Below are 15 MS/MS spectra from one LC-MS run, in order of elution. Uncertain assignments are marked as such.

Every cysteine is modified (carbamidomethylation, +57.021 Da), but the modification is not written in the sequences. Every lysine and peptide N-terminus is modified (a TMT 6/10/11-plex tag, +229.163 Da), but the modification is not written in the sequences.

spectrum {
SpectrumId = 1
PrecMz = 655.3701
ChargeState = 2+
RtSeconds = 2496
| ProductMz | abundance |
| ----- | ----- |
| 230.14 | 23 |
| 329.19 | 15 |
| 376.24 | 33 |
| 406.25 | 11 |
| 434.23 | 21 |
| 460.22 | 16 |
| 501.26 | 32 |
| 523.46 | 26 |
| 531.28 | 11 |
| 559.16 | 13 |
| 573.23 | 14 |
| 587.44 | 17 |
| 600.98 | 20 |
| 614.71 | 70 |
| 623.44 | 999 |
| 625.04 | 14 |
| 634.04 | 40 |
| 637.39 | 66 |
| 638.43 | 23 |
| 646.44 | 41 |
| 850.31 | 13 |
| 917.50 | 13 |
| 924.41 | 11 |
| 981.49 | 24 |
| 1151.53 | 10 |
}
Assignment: VMAQQM[+15.9949]K (strong, 90%)
Precursor mass error: -3.3 ppm
Interpreted peaks:
- b1, 329.19
- y1, 376.24
- b2, 460.22
- y2, 523.46
- b3, 531.28
- p-H2O^2, 646.44
- y6, 981.49

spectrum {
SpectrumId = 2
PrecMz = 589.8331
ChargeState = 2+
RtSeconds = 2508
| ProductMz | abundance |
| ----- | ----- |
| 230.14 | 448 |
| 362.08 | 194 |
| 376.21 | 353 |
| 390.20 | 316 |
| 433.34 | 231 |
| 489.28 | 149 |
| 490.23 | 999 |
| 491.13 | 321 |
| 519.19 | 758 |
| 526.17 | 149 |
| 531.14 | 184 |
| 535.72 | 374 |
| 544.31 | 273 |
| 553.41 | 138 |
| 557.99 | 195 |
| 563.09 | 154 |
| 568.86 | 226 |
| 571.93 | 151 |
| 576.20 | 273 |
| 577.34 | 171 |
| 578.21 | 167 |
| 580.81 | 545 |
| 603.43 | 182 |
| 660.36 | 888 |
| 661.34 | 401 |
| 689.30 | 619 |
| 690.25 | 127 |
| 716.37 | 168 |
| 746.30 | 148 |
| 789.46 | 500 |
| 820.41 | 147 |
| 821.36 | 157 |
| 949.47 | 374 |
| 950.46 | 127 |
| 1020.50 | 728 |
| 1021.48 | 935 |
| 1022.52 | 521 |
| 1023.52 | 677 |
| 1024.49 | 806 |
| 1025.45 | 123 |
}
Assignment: CEGIGGK (very strong, 99%)
Precursor mass error: -1.2 ppm
Interpreted peaks:
- a1, 362.08
- y1, 376.21
- b1, 390.20
- y2, 433.34
- y3, 490.23
- b2, 519.19
- b3, 576.20
- p-H2O^2, 580.81
- y4, 603.43
- y5, 660.36
- y5 M+1, 661.34
- b4, 689.30
- b4 M+1, 690.25
- b5, 746.30
- y6, 789.46

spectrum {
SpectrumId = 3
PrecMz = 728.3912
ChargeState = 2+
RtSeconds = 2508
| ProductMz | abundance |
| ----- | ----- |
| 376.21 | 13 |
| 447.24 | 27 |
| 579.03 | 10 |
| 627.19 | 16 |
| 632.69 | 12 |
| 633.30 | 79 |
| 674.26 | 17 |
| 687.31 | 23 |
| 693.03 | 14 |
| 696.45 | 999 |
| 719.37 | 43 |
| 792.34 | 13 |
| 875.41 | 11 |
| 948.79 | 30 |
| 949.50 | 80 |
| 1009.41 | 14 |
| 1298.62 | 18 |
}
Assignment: SSLM[+15.9949]SEEAK (strong, 90%)
Precursor mass error: -1.0 ppm
Interpreted peaks:
- y2, 447.24
- y4-H2O, 687.31
- p-H2O^2, 719.37
- b7, 1009.41

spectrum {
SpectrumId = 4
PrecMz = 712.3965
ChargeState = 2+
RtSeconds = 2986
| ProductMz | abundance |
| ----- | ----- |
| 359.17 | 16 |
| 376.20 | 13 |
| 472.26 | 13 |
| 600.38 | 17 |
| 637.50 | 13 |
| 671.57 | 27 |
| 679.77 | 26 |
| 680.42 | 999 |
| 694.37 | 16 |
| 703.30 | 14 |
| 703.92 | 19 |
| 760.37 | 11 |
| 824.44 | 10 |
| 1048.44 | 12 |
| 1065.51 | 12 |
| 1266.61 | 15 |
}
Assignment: ELQTAM[+15.9949]EK (strong, 90%)
Precursor mass error: -0.7 ppm
Interpreted peaks:
- y1, 376.20
- b2, 472.26

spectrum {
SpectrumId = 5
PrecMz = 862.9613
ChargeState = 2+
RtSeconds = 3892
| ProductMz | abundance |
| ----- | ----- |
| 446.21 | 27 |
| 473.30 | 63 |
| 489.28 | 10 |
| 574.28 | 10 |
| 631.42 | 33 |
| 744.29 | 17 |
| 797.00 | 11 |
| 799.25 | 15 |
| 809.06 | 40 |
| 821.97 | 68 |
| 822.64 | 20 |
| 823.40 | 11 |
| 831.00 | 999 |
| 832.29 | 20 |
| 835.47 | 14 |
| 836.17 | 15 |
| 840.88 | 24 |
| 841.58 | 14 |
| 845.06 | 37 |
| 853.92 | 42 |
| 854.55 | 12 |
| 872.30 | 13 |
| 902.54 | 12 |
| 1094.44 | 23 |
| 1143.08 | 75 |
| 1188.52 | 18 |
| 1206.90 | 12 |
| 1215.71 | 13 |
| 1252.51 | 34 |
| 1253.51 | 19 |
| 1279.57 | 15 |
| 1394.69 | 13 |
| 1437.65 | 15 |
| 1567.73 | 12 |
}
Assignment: TDETM[+15.9949]GTLGTPK (strong, 90%)
Precursor mass error: +0.7 ppm
Interpreted peaks:
- b2, 446.21
- y2, 473.30
- y3, 574.28
- y4, 631.42
- p-H2O^2, 853.92
- b8, 1094.44
- b10, 1252.51
- b10 M+1, 1253.51

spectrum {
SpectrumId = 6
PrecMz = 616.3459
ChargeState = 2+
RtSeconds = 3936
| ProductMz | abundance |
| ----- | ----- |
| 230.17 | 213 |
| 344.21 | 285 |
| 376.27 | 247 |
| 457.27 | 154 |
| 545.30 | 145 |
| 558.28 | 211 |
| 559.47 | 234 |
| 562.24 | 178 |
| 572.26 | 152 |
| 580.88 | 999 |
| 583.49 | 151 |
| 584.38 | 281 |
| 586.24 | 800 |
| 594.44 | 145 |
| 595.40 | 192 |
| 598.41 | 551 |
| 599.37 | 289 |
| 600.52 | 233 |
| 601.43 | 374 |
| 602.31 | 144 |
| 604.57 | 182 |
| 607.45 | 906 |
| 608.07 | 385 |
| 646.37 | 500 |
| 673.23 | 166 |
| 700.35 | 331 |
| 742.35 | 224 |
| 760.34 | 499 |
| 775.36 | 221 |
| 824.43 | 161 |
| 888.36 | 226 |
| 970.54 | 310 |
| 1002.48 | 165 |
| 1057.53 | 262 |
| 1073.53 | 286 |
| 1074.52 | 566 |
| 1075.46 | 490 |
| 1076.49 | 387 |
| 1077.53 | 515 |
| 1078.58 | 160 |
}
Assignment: NLESSPLSR (very strong, 99%)
Precursor mass error: +0.1 ppm
Interpreted peaks:
- b1, 344.21
- b2, 457.27
- a3, 558.28
- b3, 586.24
- p-H2O^2, 607.45
- y6, 646.37
- b4, 673.23
- b5-H2O, 742.35
- b5, 760.34
- y7, 775.36
- y8, 888.36
- b7, 970.54
- b8, 1057.53

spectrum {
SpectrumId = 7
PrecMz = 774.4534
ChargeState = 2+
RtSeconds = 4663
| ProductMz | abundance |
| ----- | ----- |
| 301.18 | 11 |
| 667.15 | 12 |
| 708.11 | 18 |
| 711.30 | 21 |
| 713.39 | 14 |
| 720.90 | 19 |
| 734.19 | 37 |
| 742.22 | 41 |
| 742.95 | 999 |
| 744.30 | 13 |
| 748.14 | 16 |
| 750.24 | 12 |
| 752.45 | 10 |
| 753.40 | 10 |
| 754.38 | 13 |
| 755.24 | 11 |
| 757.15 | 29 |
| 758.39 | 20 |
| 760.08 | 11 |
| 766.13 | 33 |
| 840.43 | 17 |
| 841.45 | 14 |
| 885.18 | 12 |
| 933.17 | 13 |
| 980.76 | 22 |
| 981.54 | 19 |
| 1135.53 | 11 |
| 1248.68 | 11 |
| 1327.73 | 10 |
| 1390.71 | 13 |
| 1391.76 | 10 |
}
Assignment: ALGQLQGQM[+15.9949]K (weak, 60%)
Interpreted peaks:
- p-NH3^2, 766.13

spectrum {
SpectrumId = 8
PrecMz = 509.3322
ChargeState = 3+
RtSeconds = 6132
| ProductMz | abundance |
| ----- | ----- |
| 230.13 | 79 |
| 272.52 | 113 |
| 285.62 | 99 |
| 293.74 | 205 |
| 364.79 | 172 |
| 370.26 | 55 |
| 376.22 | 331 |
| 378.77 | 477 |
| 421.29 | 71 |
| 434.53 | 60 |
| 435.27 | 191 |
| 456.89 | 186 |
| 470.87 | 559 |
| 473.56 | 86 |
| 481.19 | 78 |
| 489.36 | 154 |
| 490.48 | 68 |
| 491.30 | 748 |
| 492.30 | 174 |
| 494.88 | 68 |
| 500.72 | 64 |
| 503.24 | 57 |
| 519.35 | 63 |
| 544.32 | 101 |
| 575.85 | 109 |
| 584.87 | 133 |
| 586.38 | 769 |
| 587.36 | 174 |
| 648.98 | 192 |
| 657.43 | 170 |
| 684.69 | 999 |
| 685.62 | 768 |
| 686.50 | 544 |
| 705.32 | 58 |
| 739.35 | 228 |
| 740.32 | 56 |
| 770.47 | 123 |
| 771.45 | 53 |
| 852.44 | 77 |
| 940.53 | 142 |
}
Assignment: ALRGEIAPLK (very strong, 99%)
Precursor mass error: -0.6 ppm
Interpreted peaks:
- b3^2, 285.62
- y3^2, 293.74
- y1, 376.22
- b5^2, 378.77
- b6^2, 435.27
- b7^2, 470.87
- y2, 489.36
- y2 M+1, 490.48
- b8^2, 519.35
- b9^2, 575.85
- y3, 586.38
- y3 M+1, 587.36
- y4, 657.43
- b5-NH3, 739.35
- b5-NH3 M+1, 740.32
- y5, 770.47
- y5 M+1, 771.45
- b6-NH3, 852.44
- b7, 940.53

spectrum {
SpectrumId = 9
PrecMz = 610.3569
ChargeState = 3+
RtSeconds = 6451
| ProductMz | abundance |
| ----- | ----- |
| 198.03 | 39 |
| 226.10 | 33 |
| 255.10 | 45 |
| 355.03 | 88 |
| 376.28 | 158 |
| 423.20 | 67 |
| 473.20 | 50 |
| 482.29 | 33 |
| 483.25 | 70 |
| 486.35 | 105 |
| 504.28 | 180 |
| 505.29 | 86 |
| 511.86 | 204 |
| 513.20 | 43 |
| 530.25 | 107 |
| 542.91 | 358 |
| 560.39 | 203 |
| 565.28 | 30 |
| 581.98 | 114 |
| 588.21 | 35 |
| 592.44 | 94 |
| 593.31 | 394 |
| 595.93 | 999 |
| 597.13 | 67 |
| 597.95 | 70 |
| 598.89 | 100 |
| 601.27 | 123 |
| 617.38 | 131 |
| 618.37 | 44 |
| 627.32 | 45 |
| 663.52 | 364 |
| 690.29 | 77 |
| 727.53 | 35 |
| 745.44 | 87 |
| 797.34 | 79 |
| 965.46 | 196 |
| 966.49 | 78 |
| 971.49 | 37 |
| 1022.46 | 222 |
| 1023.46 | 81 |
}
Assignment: ELEQQNLQLQK (strong, 90%)
Precursor mass error: +1.6 ppm
Interpreted peaks:
- y1, 376.28
- b6^2 or y2-H2O, 486.35
- y2, 504.28
- b7^2, 542.91
- b8-H2O^2, 597.95
- b3, 601.27
- y3, 617.38
- y3 M+1, 618.37
- b9^2, 663.52
- y4, 745.44
- b6, 971.49

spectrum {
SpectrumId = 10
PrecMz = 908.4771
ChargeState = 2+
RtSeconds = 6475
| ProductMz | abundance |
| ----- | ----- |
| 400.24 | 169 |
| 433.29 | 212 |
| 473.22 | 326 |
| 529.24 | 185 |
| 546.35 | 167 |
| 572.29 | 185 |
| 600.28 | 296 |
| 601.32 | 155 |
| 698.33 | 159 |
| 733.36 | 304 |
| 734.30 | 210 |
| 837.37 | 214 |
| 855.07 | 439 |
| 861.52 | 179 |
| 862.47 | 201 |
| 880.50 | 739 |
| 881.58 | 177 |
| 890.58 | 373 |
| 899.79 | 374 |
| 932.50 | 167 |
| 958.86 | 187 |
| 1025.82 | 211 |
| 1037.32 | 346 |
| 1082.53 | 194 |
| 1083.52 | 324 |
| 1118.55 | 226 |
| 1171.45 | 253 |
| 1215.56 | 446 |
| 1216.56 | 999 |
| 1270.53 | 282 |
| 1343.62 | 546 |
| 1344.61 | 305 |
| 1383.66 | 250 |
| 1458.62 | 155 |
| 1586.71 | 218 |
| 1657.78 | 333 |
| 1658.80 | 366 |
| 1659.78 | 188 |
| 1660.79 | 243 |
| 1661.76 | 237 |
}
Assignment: SSMYSQEEVLGK (strong, 90%)
Precursor mass error: -5.1 ppm
Interpreted peaks:
- y2, 433.29
- y3-NH3, 529.24
- y3, 546.35
- b4, 698.33
- p-H2O^2, 899.79
- y8, 1118.55
- b8, 1171.45
- b9, 1270.53
- b10, 1383.66

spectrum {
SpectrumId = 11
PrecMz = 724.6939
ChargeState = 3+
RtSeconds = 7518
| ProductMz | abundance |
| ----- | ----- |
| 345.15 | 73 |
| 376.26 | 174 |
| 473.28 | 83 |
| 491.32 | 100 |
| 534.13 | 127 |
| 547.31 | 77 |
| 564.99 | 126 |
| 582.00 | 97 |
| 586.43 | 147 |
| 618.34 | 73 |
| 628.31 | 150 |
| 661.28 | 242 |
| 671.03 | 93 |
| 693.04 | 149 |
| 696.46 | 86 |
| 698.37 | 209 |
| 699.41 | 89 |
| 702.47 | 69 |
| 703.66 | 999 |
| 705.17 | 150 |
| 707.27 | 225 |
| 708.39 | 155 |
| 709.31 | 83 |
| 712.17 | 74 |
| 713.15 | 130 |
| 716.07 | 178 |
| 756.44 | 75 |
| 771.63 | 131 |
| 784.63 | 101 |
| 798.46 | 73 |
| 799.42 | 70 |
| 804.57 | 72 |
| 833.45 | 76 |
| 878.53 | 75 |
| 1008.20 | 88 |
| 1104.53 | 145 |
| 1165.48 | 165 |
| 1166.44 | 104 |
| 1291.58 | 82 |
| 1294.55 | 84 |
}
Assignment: IM[+15.9949]DSGELDFYQHDK (very strong, 99%)
Precursor mass error: -0.5 ppm
Interpreted peaks:
- y1, 376.26
- y2-H2O or b2-NH3, 473.28
- y2, 491.32
- b9-H2O^2, 618.34
- y3, 628.31
- y9-H2O^2, 703.66
- y9^2, 712.17
- y4, 756.44
- y11^2, 784.63
- b6, 878.53
- y8, 1294.55

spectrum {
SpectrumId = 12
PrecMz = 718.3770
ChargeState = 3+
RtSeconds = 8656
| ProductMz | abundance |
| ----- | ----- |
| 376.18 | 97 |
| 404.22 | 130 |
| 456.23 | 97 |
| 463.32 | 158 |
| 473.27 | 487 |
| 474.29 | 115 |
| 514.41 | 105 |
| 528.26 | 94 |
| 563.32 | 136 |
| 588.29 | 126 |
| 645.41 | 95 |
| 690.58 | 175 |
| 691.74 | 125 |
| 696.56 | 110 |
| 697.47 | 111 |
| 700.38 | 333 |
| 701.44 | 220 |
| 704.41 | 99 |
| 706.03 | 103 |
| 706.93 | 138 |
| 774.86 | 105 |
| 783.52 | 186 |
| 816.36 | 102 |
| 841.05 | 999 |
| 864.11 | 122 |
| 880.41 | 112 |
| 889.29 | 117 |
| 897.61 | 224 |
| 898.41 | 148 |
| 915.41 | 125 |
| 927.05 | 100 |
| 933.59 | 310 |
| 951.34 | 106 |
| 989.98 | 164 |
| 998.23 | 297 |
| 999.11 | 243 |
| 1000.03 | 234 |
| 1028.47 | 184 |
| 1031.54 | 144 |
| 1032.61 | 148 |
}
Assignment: AIIRENEFSFEDNAIR (very strong, 99%)
Precursor mass error: -1.1 ppm
Interpreted peaks:
- y4-NH3, 456.23
- y4, 473.27
- y4 M+1, 474.29
- b7^2, 528.26
- y5, 588.29
- b9^2, 645.41
- y6-NH3, 700.38
- b11^2, 783.52
- b12^2, 841.05
- y15^2, 927.05
- b14^2, 933.59
- y8, 951.34
- b15^2, 989.98

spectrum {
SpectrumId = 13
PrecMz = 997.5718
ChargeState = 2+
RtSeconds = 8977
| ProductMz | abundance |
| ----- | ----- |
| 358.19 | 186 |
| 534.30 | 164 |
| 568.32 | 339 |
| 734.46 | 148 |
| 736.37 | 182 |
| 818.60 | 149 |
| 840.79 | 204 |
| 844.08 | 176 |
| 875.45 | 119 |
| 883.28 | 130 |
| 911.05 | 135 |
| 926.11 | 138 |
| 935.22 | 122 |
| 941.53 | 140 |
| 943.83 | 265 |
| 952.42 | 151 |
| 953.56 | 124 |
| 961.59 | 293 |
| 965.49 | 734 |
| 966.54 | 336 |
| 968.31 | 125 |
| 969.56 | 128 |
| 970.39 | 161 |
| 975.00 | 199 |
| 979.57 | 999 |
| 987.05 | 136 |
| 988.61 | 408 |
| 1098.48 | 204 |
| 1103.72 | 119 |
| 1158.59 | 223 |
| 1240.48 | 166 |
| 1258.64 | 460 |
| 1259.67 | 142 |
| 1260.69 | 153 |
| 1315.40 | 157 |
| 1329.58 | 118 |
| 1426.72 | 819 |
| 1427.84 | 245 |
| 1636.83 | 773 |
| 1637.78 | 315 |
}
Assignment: QPLPAPYTYSIGTK (strong, 90%)
Precursor mass error: +0.0 ppm
Interpreted peaks:
- b1, 358.19
- y3, 534.30
- b3, 568.32
- y5, 734.46
- b5, 736.37
- b7-NH3, 979.57
- p-H2O^2, 988.61
- y9, 1258.64
- y9 M+1, 1259.67
- b9, 1260.69
- y10 or b10-H2O, 1329.58
- y11, 1426.72
- y11 M+1, 1427.84
- y13, 1636.83
- y13 M+1, 1637.78

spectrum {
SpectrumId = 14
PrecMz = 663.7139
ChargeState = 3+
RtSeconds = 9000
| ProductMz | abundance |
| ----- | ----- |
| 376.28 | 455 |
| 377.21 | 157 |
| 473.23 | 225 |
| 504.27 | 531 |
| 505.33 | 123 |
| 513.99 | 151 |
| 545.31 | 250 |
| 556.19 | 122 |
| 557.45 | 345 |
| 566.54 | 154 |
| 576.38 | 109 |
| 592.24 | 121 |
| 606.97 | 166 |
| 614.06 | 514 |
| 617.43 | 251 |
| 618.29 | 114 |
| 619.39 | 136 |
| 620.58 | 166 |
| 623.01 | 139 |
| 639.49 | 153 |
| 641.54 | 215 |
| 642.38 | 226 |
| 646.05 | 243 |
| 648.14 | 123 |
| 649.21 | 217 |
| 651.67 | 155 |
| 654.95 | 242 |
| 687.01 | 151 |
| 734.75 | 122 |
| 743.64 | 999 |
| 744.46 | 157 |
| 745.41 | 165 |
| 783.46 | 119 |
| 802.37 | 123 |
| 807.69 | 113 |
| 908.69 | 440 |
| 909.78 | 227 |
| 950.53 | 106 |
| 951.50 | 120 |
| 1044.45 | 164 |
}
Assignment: VEDEQTLSLQLQK (strong, 90%)
Precursor mass error: +0.2 ppm
Interpreted peaks:
- y1, 376.28
- y1 M+1, 377.21
- y6^2, 473.23
- y2, 504.27
- y2 M+1, 505.33
- a3, 545.31
- b8-H2O^2, 557.45
- b8^2, 566.54
- b9-H2O^2, 614.06
- y3, 617.43
- y3 M+1, 618.29
- b9^2, 623.01
- b10^2, 687.01
- b11^2, 743.64
- y4, 745.41
- a5, 802.37
- b12^2, 807.69
- b7, 1044.45

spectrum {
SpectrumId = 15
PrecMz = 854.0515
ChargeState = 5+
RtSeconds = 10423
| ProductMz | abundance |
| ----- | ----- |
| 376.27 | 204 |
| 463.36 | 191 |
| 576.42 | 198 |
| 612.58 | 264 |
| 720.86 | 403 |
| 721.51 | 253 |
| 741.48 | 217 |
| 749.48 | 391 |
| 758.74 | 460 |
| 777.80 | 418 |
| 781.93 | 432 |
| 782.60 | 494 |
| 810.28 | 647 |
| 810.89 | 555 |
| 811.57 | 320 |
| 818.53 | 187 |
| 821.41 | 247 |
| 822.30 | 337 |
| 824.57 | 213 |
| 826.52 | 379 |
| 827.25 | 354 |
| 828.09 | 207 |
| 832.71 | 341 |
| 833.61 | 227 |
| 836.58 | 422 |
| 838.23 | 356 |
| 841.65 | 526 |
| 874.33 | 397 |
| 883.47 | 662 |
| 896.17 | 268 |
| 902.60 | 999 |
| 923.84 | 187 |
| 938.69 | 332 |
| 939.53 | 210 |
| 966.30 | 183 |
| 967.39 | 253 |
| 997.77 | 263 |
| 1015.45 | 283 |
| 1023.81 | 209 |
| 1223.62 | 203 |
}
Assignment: GDFFPPERPQQLPHGLGGIGM[+15.9949]GLGPGGQPIDANHLSK (strong, 90%)
Precursor mass error: +0.0 ppm
Interpreted peaks:
- y1, 376.27
- y2, 463.36
- y3, 576.42
- y9^2, 612.58
- b18^3, 720.86
- y21^3, 741.48
- b19^3, 758.74
- b20^3, 777.80
- y13^2, 781.93
- b12^2, 821.41
- b21^3, 826.52
- y5, 827.25
- y5 M+1, 828.09
- b23^3, 883.47
- b14^2, 938.69
- b15^2, 967.39
- y18^2, 997.77
- b28^3, 1015.45
- b16^2, 1023.81
- y9, 1223.62

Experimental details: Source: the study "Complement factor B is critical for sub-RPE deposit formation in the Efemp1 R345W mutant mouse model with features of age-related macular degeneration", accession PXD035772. The sample material stems from Mus musculus. Whole eyes minus lens; reduction, alkylation, ethanol-chloroform precipitation, trypsin digestion, TMT11 labelling, pooled, high-pH reversed-phase fractionation into 12 fractions, SPS-MS3 on Orbitrap Fusion Lumos. Protein cleavage by trypsin. Acquisition details: instrument Orbitrap Fusion Lumos, fragmentation CID. Fragments were measured at unit resolution, so match them within 0.5 m/z.